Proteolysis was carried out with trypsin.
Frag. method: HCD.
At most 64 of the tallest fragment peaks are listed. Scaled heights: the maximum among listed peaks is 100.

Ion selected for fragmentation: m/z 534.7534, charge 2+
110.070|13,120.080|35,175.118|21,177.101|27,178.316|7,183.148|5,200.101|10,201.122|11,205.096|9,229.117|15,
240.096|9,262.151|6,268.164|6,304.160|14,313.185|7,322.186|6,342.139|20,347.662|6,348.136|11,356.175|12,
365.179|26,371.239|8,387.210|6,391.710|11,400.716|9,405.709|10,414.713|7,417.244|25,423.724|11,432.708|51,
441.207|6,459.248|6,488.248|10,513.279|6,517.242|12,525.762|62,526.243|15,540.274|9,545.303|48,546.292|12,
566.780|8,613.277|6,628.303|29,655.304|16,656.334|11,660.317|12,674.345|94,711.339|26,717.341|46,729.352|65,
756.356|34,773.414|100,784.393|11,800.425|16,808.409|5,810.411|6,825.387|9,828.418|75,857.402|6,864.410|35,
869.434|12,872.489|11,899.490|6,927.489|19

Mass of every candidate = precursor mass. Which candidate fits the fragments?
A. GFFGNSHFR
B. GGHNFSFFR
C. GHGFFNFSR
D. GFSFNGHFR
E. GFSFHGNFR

Best fit: A

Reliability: 98%
Peak assignments: 110.07 is Imm-H, 120.08 is Imm-F, 175.12 is y1, 177.10 is a2, 205.10 is b2, 322.19 is y2, 432.71 is y7^2+, 459.25 is y3, 526.24 is parent-NH3^2+, 660.32 is y5, 717.34 is y6, 864.41 is y7
Probably co-isolated: QAITDVVHEG, charge 2, m/z 534.77; its peaks: 200.10 is b2, 313.19 is b3, 342.14 is y3, 441.21 is y4, 540.27 is y5, 655.30 is y6, 869.43 is y8